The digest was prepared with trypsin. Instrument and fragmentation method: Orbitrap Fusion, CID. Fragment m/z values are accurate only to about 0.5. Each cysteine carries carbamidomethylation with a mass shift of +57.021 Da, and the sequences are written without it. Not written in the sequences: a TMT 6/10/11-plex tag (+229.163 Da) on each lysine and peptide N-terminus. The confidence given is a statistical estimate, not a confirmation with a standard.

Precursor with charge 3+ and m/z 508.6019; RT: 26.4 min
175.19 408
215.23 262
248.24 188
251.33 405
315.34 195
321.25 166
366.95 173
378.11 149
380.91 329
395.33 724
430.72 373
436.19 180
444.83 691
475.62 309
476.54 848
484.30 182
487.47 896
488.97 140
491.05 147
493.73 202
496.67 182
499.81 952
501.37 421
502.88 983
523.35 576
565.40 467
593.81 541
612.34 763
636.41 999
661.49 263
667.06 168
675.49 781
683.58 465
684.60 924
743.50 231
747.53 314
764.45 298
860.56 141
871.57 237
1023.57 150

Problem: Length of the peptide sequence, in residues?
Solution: The peptide is 11 residues long.

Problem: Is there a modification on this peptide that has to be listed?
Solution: Nope.

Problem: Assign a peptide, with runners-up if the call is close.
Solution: RDAGMQLQGYR
Estimated confidence: confident

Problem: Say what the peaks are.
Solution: 636.41 y5; 502.88 prec-H2O(3+); 675.49 b10(2+); 395.33 y3; 444.83 b6(2+); 523.35 y4; 593.81 b9(2+); 565.40 b8(2+); 501.37 b2 or b7(2+); 175.19 y1; 251.33 b2(2+); 380.91 b5(2+); 764.45 y6; 315.34 b4(2+); 484.30 b2-NH3; 321.25 y2-NH3; 1023.57 y9; 860.56 a6

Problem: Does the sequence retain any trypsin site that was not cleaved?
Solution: 1 altogether: after R1.